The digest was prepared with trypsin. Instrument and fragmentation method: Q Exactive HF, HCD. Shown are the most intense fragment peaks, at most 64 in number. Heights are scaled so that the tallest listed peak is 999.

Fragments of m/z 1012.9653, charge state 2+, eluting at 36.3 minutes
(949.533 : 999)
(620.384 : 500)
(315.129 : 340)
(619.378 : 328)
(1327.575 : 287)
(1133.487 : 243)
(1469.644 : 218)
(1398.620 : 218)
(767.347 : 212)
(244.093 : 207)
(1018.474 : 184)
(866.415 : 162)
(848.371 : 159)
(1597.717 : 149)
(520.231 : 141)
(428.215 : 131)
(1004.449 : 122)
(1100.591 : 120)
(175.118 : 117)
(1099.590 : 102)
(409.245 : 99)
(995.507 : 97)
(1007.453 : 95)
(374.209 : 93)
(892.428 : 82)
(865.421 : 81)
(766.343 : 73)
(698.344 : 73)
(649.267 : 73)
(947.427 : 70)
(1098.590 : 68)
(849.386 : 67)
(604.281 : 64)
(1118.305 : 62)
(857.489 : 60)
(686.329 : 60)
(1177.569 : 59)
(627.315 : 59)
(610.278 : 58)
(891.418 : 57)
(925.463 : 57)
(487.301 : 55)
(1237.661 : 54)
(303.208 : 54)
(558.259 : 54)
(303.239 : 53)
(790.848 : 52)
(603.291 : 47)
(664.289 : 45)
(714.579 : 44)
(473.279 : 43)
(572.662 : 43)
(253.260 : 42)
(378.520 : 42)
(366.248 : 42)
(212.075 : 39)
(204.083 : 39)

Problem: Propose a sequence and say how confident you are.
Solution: NEAIQAAH[+57.0215]DAVAQEGQC[+57.0215]R 0.90

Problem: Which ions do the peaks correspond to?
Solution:
y1: 175.118
b2: 244.093
b3: 315.129
b4: 428.215
y4: 520.231
y10-H2O++: 558.259
b6-NH3: 610.278
b6: 627.315
y5: 649.267
y11++: 664.289
b7: 698.344
y14-NH3++: 790.848
y7: 848.371
y16++: 891.418
b8: 892.428
y8: 947.427
prec-NH3++: 1004.449
b9: 1007.453
y9: 1018.474
y10: 1133.487
b11: 1177.569
y11: 1327.575
y12: 1398.620
y13: 1469.644
y14: 1597.717